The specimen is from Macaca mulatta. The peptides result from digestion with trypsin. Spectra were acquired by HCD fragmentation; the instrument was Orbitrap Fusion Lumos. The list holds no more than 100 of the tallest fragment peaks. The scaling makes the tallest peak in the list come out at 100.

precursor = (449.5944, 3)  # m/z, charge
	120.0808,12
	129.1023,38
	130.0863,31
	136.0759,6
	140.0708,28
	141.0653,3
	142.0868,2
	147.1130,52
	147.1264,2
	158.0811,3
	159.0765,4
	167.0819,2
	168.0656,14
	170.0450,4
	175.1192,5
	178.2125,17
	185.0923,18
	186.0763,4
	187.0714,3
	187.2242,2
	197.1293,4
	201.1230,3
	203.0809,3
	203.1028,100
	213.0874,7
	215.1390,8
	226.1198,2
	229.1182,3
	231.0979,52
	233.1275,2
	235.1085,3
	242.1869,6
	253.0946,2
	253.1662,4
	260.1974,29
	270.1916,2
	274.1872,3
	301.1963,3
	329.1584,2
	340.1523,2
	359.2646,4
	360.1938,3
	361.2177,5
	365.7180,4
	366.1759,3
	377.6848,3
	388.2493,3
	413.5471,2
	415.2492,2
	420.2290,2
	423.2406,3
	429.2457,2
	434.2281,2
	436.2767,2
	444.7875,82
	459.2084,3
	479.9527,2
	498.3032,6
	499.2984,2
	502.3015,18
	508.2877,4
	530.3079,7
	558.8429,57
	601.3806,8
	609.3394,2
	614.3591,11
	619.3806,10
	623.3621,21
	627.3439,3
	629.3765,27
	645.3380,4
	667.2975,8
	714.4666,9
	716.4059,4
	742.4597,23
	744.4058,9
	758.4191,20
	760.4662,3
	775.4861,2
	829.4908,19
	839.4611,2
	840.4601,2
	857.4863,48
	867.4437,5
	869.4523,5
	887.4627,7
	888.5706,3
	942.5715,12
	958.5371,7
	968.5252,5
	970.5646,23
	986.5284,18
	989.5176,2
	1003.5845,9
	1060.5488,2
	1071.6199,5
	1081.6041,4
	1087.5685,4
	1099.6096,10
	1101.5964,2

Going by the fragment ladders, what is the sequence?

The precursor at m/z 449.5944, charge 3+, has a neutral mass of 1345.761 Da.

Series: y; read from: C-terminus; start: water plus a proton (19.018):
y1 147.1130: +128.0952 = K
y2 260.1974: +113.0844 = L/I
y3 359.2646: +99.0672 = V
y5 619.3806: +260.1160 = a gap consistent with L/I + M(+15.99), or P + Y
y6 775.4861: +156.1055 = R
y7 888.5706: +113.0845 = L/I
y8 1003.5845: +115.0139 = D
Delta mass, final y ion to intact peptide (MH+): 343.18 = unidentified residues

Reading from the N-terminal end, the b series starts at a proton (1.007):
b2 231.0979: +230.0906 = a gap consistent with E + T, or M + V
b4 459.2084: +228.1105 = a gap consistent with D + L/I, or E + V, or M + P
b ion 1087.5685: +628.3601 = unidentified residues
Difference between MH+ less water and the last b ion: 241.19 = a gap consistent with K + L/I

From b 231.0979, y 1003.5845 and the neutral mass: 113.09 = L/I

So far the sequence reads (230.0906 Da)LDLR(260.1160 Da)VLK, with masses in place of the unread parts. L stands for leucine or isoleucine, which have the same mass.

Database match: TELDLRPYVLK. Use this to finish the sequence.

230.0906 Da is TE, whose residues add up to 230.090.
260.1160 Da is PY, whose residues add up to 260.116.
The peptide's calculated mass is 1345.761 Da.

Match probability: 99%
Explained peaks:
- a2, 203.1028
- y7++, 444.7875
- y9++, 558.8429
- b2, 231.0979
- y1, 147.1130
- y1-H2O, 129.1023
- y1-NH3, 130.0863
- y2, 260.1974
- y10++, 623.3621
- y8++, 502.3015
- y10-H2O++, 614.3591
- y5, 619.3806
- y8, 1003.5845
- b2-H2O, 213.0874
- internal-LRPY, 530.3079
- y2-H2O, 242.1869
- internal-LDLR, 498.3032
- imm(Y), 136.0759
- y3, 359.2646
- b9, 1087.5685
- y7, 888.5706
- internal-LD-CO, 201.1230
- internal-PYV, 360.1938
- b4, 459.2084
- internal-LD, 229.1182
- y6++, 388.2493
- internal-LR, 270.1916
- y7-NH3++, 436.2767
- y6, 775.4861